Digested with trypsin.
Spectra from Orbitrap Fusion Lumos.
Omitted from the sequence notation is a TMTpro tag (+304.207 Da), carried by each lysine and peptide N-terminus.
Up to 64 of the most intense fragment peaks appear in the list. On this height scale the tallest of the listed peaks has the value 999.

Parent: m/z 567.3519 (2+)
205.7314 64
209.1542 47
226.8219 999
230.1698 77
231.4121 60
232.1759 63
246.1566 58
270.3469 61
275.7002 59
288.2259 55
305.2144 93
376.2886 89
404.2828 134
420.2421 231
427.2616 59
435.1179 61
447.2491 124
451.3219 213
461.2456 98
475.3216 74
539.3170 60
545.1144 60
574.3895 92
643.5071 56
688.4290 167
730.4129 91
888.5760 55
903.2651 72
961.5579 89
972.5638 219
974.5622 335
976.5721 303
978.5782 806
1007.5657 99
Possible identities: {"VAVNISAR": "fairly high, 90%"}
Modifications: only the fixed ones; Calculated mass: 1132.6889 Da; Precursor error: +0.3 ppm; Share of listed intensity explained: 15%; Bond coverage: 5 of 7; Residues whose order the peaks leave open: I5-S6, A7-R8
Peaks accounted for: y2+ at 246.1566 | y7+ at 730.4129 | b1+ at 404.2828 | b2+ at 475.3216 | b3+ at 574.3895 | b4+ at 688.4290 | a1+ at 376.2886 | tag ion at 305.2144